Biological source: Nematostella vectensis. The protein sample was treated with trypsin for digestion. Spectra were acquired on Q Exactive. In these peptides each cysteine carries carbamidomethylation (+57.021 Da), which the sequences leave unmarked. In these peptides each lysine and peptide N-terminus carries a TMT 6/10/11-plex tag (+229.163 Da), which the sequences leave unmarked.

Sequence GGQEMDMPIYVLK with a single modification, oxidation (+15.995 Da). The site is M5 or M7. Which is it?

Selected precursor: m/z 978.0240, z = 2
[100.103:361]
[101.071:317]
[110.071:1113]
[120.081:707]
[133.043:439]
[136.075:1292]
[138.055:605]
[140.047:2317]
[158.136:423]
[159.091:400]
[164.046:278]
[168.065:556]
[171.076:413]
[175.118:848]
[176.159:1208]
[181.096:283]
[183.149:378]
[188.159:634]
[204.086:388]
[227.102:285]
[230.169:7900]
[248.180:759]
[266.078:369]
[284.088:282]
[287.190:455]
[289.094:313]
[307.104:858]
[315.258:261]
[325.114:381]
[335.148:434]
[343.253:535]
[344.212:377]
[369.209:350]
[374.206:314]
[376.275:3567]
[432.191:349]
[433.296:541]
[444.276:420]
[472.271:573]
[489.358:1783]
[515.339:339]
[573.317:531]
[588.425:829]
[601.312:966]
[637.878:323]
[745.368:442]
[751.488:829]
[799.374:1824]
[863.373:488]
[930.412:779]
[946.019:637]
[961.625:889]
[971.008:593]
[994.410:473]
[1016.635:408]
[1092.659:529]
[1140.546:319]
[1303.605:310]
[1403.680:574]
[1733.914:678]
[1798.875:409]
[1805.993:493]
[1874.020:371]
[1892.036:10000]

b6 at 863.373 and y7 at 1092.659 will fit M5 but will not fit M7. It sits on M5: GGQEM[Oxidation]DMPIYVLK.

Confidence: 0.99
Peak identities:
m/z 101.07: imm Q
m/z 136.08: imm Y
m/z 230.17: whole tag
m/z 287.19: b1
m/z 344.21: b2
m/z 374.21: PIY internal
m/z 376.28: y1
m/z 444.28: a3
m/z 472.27: b3
m/z 489.36: y2
m/z 573.32: a4
m/z 588.43: y3
m/z 601.31: b4
m/z 751.49: y4
m/z 799.37: b6-CH4SO
m/z 863.37: b6
m/z 930.41: b7-CH4SO
m/z 946.02: precursor-CH4SO 2+
m/z 961.63: y6
m/z 994.41: b7
m/z 1092.66: y7
m/z 1140.55: b9-CH4SO
m/z 1303.61: b10-CH4SO